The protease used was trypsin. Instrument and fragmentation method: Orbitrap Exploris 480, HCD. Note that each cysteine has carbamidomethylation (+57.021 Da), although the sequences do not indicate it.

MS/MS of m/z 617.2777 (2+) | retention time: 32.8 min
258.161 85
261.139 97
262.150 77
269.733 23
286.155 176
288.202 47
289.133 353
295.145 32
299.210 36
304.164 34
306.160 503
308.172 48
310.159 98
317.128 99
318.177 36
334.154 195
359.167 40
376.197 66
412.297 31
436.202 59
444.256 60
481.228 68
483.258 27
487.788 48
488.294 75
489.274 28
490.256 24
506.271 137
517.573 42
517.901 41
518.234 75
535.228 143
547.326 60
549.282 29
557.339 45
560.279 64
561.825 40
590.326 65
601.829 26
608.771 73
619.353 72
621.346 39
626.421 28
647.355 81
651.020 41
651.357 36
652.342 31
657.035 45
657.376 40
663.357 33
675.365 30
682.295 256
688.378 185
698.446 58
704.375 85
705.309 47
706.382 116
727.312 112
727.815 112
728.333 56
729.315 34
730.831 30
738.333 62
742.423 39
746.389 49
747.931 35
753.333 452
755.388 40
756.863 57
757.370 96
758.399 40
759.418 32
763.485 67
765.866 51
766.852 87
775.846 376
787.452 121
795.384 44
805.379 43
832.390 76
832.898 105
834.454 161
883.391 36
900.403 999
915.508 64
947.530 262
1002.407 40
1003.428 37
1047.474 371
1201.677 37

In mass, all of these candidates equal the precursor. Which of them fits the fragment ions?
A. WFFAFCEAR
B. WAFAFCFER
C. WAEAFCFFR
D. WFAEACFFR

A (WFFAFCEAR).

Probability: 99%
Labelled peaks:
535.228 y4+
682.295 y5+
753.333 y6+
900.403 y7+
1047.474 y8+
334.154 b2+
481.228 b3+
306.160 a2+
608.771 precursor-NH3++